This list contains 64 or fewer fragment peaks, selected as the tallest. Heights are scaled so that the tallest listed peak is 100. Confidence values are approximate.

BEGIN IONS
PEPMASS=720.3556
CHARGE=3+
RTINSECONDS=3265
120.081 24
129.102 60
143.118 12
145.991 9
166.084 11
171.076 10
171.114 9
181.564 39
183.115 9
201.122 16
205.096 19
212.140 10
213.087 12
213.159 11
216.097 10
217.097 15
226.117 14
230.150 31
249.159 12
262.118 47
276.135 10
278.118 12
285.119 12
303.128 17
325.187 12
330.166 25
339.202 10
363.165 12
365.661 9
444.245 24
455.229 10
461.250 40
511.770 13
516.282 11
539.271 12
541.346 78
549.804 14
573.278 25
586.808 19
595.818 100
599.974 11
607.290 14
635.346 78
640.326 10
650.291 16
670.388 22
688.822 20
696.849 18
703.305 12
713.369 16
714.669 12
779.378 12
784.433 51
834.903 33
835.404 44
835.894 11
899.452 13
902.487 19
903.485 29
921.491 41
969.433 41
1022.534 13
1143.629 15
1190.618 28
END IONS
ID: FNTKFESDPATHNEPGVRL - 99%
Molecular formula: C95H143N27O31; Monoisotopic mass: 2158.0443 Da; Intensity explained: 51%; Backbone bonds with an ion: 10 of 18; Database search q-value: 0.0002; From protein: Septin-11 (SEPTIN11, Q9NVA2); Position in protein: 62-80; Taxon: Homo sapiens; Measured neutral mass: 2158.045 Da; Order taken from the database: F1-N2, F5-E6, S7-D8, P9-A10, P15-L19
Interpreted peaks: 120.08 immonium F | 212.14 int. TK-H2O | 213.09 int. DP | 216.10 int. NT | 230.15 int. TK | 262.12 b2 | 363.17 b3 | 461.25 y8^2 | 511.77 y9^2 | 541.35 y5 | 586.81 y11-H2O^2 | 595.82 y11^2 | 650.29 int. PATHNE | 670.39 y6 | 696.85 y13^2 | 784.43 y7 | 834.90 y15^2 | 835.40 y15^2+i | 903.49 y8-H2O | 921.49 y8 | 969.43 b8 | 1022.53 y9 | 1190.62 y11

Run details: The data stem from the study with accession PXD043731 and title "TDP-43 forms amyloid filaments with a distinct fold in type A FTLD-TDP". Species: Homo sapiens. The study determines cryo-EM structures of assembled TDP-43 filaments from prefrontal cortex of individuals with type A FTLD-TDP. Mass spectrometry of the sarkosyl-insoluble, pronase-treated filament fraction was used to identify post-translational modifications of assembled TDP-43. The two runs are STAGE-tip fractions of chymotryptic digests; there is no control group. Proteolytic enzyme: chymotrypsin. Instrument: Orbitrap Eclipse, HCD.